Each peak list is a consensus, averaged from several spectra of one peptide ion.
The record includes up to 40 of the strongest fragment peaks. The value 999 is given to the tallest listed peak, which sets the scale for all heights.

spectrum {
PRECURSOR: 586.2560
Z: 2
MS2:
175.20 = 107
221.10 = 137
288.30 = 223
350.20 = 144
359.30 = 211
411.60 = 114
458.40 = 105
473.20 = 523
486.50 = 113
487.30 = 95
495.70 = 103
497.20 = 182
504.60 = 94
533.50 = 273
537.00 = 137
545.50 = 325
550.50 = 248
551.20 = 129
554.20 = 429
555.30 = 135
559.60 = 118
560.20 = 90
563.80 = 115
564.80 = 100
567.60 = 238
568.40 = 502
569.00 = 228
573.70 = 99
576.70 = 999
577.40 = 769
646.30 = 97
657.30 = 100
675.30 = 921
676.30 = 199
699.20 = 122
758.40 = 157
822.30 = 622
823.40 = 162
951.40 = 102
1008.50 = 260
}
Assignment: YGEM[Oxidation]SDNALR (99%)
Formula: C47H74N14O19S
Bond coverage: 8 of 9
Residues whose order the peaks leave open: S5-D6
Fragment assignments:
675.30,y6
577.40,precursor-H2O++
822.30,y7
473.20,y4
1008.50,y9
288.30,y2
359.30,y3
676.30,y6 iso1
497.20,b4
823.40,y7 iso1
350.20,b3
221.10,b2
699.20,b6
175.20,y1
951.40,y8
657.30,y6-H2O

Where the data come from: Source organism: Schizosaccharomyces pombe. How were the ions fragmented? By CID. Expect fragment mass errors of up to 0.5 m/z.